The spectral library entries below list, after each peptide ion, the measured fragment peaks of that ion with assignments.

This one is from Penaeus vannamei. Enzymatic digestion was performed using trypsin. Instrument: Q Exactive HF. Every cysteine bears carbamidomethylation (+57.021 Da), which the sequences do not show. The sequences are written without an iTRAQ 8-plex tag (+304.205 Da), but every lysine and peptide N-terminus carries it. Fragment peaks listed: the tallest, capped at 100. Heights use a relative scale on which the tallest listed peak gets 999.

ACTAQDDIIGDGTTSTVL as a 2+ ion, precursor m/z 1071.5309
101.071 49 immonium Q
110.071 156
126.055 49
136.075 89
138.054 51
139.086 126
141.093 140
143.101 118
143.110 58
145.099 207
145.110 77
147.109 158
149.116 99
157.096 98
158.080 283
159.091 62
159.103 72
160.088 86
161.110 54
163.097 50
163.110 118
171.076 105
173.128 108
175.120 163
185.091 155
201.122 99
201.182 297
203.101 50
203.183 205
205.189 117
217.117 54
219.192 293
221.194 172
223.200 90
224.103 56
228.097 49
231.170 89 y2+
242.113 137
253.079 454
254.113 101
267.107 57
270.144 81
272.122 157
285.118 83
286.139 70 internal IGD
295.102 61
301.397 50
305.207 248
311.134 52
313.115 128
323.216 121
329.145 50
331.125 81 internal GDGT
339.129 52
343.162 68 internal IGDG
357.139 70
376.245 500 b1+
396.150 149
404.275 85
412.181 49
414.161 183
418.290 276
418.714 64
426.196 66
432.169 53
451.312 187
489.328 52
501.194 59
527.240 53
533.740 258
536.278 187 b2+
566.215 57
584.230 84
590.279 152
597.282 145
604.357 159
619.316 54 b3-H2O+
637.320 107 b3+
646.822 59
685.376 59
698.331 61
708.362 215 b4+
717.435 80
798.456 85
836.417 202 b5+
853.414 90
853.900 86
951.450 166 b6+
1012.520 62
1054.531 67
1063.517 52
1066.474 999 b7+
1151.565 75 a8+
1161.552 59 b8-H2O+
1178.565 62
1179.557 858 b8+
1292.640 544 b9+
1349.650 101 b10+
1464.673 120 b11+
1521.722 59 b12+
Match confidence: 0.99

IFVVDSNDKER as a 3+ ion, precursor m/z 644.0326
110.072 345
136.076 130
141.093 86
143.101 256
143.110 151
145.099 538
145.110 123
147.110 154
154.123 407
161.111 139
163.111 387
175.119 510 y1+
188.149 74
201.123 104
201.182 999
203.183 179
219.151 151
219.192 721
221.128 644
221.193 104
227.102 73
229.118 225
233.165 135
245.076 85
247.144 129
249.123 471
261.159 213
304.226 67
305.209 445
323.217 72
335.201 145
347.176 77
358.160 138
360.228 80 y3-NH3++
368.734 375 y3++
375.239 141
383.728 63
390.297 151 a1+
417.296 67
418.295 961 b1+
434.253 68
440.276 94
442.270 122
448.250 152
451.315 188
486.280 109
510.285 92
526.286 113
526.784 941 y6++
537.368 109 a2+
541.325 333
565.366 475 b2+
571.302 107
573.312 174
583.359 425
584.294 112 y7++
590.989 71
604.342 107
625.328 107 y8-NH3++
626.311 160
633.831 253 y8++
638.029 79 prec-H2O+++
638.688 90
664.432 332 b3+
669.395 139
683.368 174 y9++
736.370 144
736.481 64
748.373 113
756.902 540 y10++
763.504 103 b4+
786.429 59
804.434 91
813.443 773
826.439 81
856.450 188
878.520 238 b5+
884.485 113
885.492 284
893.490 121
894.493 344
910.463 60
938.436 254
939.461 67
965.546 82 b6+
1037.509 65
1038.599 59
1052.555 169 y6+
1062.572 149 b7-NH3+
1167.587 266 y7+
1208.591 79
1266.653 207 y8+
1294.618 64
1321.665 120
1365.714 75 y9+
1407.649 70
1408.688 65
1483.787 59
1512.797 85 y10+
1522.801 69
Match confidence: 0.99